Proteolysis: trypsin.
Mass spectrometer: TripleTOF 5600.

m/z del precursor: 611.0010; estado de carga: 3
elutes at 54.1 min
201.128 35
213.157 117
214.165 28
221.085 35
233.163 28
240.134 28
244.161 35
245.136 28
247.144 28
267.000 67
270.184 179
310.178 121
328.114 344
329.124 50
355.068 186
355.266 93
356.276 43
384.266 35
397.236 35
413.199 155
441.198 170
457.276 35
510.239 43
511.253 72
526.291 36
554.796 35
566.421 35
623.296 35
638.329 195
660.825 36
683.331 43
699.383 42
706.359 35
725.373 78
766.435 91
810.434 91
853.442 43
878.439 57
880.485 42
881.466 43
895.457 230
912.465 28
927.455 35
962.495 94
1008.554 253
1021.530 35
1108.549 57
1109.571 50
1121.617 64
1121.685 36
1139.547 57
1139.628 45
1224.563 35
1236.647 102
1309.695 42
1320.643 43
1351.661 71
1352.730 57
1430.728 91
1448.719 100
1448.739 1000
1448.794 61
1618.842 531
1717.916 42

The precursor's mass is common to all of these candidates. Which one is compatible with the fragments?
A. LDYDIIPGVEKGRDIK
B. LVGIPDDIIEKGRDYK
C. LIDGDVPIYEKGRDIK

Which one? B, LVGIPDDIIEKGRDYK.

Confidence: 0.99
Fragment matches:
| m/z | ion |
|---|---|
| 213.157 | b2 |
| 270.184 | b3 |
| 310.178 | y2 |
| 328.114 | internal PDD |
| 441.198 | internal IPDD |
| 638.329 | y5 |
| 766.435 | y6 |
| 878.439 | y7-NH3 |
| 895.457 | y7 |
| 1008.554 | y8 |
| 1121.617 | y9 |
| 1236.647 | y10 |
| 1351.661 | y11 |
| 1430.728 | y12-H2O |
| 1448.739 | y12 |
| 1618.842 | y14 |
| 1717.916 | y15 |